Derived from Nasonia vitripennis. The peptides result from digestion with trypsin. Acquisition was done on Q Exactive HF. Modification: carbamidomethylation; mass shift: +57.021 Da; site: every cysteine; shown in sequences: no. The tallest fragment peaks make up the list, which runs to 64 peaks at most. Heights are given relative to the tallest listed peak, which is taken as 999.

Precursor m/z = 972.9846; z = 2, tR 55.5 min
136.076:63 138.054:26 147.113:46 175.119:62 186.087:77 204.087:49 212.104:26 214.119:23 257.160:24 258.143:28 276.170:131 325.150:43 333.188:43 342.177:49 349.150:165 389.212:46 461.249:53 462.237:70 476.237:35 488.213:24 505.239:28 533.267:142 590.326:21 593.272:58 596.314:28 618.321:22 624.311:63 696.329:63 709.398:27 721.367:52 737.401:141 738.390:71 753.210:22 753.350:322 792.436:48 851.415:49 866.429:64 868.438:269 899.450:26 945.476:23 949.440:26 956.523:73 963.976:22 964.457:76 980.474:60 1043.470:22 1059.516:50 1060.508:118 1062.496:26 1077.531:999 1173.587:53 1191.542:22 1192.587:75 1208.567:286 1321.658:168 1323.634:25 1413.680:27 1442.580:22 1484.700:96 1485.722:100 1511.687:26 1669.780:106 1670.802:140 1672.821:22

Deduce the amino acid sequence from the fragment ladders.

For precursor m/z 972.9846 and charge 2+: neutral mass 1943.955 Da.

Starting from water plus a proton (19.018), the y series reads from the C-terminus:
y1 147.113: +128.095 = K
y3 389.212: +242.099 = a gap, perhaps N + Q
y4 476.237: +87.025 = S
y5 533.267: +57.030 = G
y6 696.329: +163.062 = Y
y7 753.350: +57.021 = G
y8 866.429: +113.079 = L/I
y9 980.474: +114.045 = N
y10 1077.531: +97.057 = P
y11 1208.567: +131.036 = M
y12 1321.658: +113.091 = L/I
What remains between the final y ion and the whole peptide (MH+)? 623.30 = an open gap

b fragments, read from the N-terminus, starting with one proton (1.007):
b2 276.170: +275.163 = a gap, perhaps F + K
b3 333.188: +57.018 = G
b4 461.249: +128.061 = Q
b5 624.311: +163.062 = Y
b6 737.401: +113.090 = L/I
b7 868.438: +131.037 = M
b(n) 1670.802: +802.364 = an open gap
Whole peptide (MH+, less water) minus the last b ion: 256.15 = a gap, perhaps K + Q

Joining the ladders at b 1670.802 and y 389.212: 114.04 = N
Joining the ladders at b 1670.802 and y 147.113: 128.05 = Q

Combined: <gap 275.163>GQYLMPNLGYGSNQK. These steps give only the mass of each gap. Read L as L or I.

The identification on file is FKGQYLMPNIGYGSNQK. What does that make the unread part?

275.163: FK, 275.163 by calculation
Whole peptide: calculated 1943.956 Da, measured 1943.955.

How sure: 99%
Fragment matches: 136.076 imm(Y), 147.113 y(1), 186.087 GQ internal, 212.104 PN internal, 257.160 y(2)-18, 258.143 y(2)-17, 276.170 b(2), 333.188 b(3), 349.150 GQY internal, 389.212 y(3), 461.249 b(4), 462.237 GQYL internal, 476.237 y(4), 533.267 y(5), 596.314 a(5), 624.311 b(5), 696.329 y(6), 709.398 a(6), 737.401 b(6), 753.350 y(7), 851.415 b(7)-17, 866.429 y(8), 868.438 b(7), 899.450 y(16)(2+), 963.976 prec-18(2+), 964.457 prec-17(2+), 980.474 y(9), 1059.516 y(10)-18, 1060.508 y(10)-17, 1062.496 b(9)-17, 1077.531 y(10), 1191.542 y(11)-17, 1208.567 y(11), 1321.658 y(12), 1484.700 y(13), 1669.780 y(15), 1670.802 b(15)